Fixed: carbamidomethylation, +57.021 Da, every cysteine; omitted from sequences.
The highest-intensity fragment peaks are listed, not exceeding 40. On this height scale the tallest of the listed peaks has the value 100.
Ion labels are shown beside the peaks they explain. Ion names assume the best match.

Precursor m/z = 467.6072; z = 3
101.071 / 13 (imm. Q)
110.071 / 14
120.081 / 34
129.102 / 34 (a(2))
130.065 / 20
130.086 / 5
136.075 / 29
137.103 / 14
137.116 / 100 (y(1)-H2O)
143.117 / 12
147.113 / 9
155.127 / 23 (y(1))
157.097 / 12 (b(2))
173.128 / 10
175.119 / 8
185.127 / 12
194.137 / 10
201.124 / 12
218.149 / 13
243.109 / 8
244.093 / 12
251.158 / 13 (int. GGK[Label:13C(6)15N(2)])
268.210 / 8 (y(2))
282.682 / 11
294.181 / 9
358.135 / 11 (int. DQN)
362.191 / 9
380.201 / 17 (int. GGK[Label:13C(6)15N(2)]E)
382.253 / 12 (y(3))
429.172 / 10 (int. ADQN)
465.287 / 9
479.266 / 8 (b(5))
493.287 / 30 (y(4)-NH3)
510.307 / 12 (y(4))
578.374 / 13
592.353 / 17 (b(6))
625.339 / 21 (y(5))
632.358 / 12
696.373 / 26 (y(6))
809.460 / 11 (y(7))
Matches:
  VGGK[Label:13C(6)15N(2)]ELLADQNLK[Label:13C(6)15N(2)], 99%
Chemical formula: C48[13C]12H105N13[15N]4O20; Precursor error: -0.6 ppm; Matched intensity: 57%; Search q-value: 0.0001; From protein: Ribosomal RNA processing protein 1 homolog B (RRP1B, Q14684); Species: Homo sapiens; Order not shown by the fragments: V1-G2, G3-E5

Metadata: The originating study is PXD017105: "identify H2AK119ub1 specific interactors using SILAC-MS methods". Sample: Homo sapiens. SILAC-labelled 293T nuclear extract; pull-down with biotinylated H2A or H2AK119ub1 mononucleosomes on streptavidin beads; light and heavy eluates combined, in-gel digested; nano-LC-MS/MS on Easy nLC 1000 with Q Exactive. The sample: strain: HEK293T; material: nuclear extract pull-down; extract: mononucleosome pull-down, in-gel digest; bait: H2AK119ub1 mononucleosome and unmodified H2A mononucleosome mixed. Digestion protease: trypsin. These are HCD spectra acquired on Q Exactive.